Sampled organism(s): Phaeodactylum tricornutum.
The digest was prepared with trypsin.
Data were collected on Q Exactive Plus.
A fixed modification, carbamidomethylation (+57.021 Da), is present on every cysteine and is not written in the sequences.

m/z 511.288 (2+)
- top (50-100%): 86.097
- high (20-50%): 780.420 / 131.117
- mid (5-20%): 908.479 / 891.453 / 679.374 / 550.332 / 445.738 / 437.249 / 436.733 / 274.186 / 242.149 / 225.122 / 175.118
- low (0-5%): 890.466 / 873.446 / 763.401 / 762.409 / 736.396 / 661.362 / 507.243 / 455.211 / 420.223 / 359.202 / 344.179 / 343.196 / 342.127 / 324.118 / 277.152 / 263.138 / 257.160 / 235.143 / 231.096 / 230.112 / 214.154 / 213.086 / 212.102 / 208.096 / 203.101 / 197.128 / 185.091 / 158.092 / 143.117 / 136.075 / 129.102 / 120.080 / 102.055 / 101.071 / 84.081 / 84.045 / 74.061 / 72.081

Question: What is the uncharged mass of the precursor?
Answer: Multiplying (m/z − 1.00728) by 2 gives a neutral mass of 1020.561 Da.

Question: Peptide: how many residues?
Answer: Length: 8 residues.

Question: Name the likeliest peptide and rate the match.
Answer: IQTELYVR
Chance of being right: 99%

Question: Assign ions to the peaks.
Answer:
- immonium V, 72.08
- immonium T, 74.06
- immonium E-18, 84.05
- immonium L/I, 86.10
- immonium Q, 101.07
- immonium E, 102.06
- immonium Y, 136.08
- y1-17, 158.09
- y1, 175.12
- int TE-28, 203.10
- int QT-18, 212.10
- int TE-18, 213.09
- a2, 214.15
- b2-17, 225.12
- int QT, 230.11
- int TE, 231.10
- int YV-28, 235.14
- b2, 242.15
- y2-17, 257.16
- int YV, 263.14
- y2, 274.19
- int LY, 277.15
- b3, 343.20
- int TEL, 344.18
- y3-17, 420.22
- y3, 437.25
- y7-18^2, 445.74
- b4-17, 455.21
- int TELY, 507.24
- y4, 550.33
- y5-18, 661.36
- y5, 679.37
- y6-18, 762.41
- y6-17, 763.40
- y6, 780.42
- y7-18, 890.47
- y7-17, 891.45
- y7, 908.48

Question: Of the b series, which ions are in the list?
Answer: b2 and b3.

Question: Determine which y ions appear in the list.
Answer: y1, y2, y3, y4, y5, y6 and y7.

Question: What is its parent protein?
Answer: Peptidase C1A papain C-terminal domain-containing protein (PTTT1_LOCUS28111, A0A8J9X7V7), residues 164 to 171.